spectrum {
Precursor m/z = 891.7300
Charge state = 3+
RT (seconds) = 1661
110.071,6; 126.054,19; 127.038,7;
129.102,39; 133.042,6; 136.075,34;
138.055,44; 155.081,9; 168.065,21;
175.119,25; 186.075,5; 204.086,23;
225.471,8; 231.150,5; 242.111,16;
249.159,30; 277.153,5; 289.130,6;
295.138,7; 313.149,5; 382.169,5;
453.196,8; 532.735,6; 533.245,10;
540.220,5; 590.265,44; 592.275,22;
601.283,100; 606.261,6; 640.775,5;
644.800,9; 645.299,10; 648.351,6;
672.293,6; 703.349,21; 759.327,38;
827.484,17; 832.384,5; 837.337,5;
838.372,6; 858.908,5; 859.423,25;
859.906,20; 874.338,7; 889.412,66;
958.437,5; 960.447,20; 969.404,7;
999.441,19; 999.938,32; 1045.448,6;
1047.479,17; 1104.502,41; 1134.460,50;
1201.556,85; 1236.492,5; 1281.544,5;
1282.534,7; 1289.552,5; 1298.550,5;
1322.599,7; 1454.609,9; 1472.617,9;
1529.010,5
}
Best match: IYEEHSPPEESSSPGSAGELGGWDR
Match probability: 0.99
PTMs: none
Formula: C114H165N31O44
Error: +2.1 ppm
Matched intensity: 61%
Backbone bonds with an ion: 16 of 24
Protein match: Cyclic AMP-responsive element-binding protein 3-like protein 2 (CREB3L2, Q70SY1)
Taxon: Homo sapiens
Observed mass: 2672.168 Da
Residues the ladder does not order: I1-Y2, E3-H5, P7-E10, G22-D24
Peaks accounted for:
mz,ion
601.28,y12(2+)
1201.56,y12
889.41,y8
590.27,y5
1104.50,y11
759.33,b6
136.08,imm Y
249.16,a2
175.12,y1
592.28,y12-18(2+)
703.35,y6
960.45,y9
1047.48,y10
242.11,SPG internal
645.30,y13(2+)+i
533.25,y4
155.08,PG internal
1472.62,b13
1454.61,b13-18
644.80,y13(2+)
453.20,PPEE internal
606.26,b10(2+)
672.29,b5
838.37,b7-18
532.74,b9-18(2+)
110.07,imm H
1298.55,b11
313.15,PGSA internal
832.38,y7
640.78,b11-18(2+)
277.15,b2

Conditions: This one is from Homo sapiens. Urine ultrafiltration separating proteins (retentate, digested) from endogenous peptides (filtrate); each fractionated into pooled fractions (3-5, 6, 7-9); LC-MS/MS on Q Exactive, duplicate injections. Conditions of this sample: material: urine; clinical group: healthy; extract: protein fraction (ultrafiltration retentate, digested); fraction: fraction 6; method: LC-MS/MS, Q Exactive. Fragmentation method: HCD.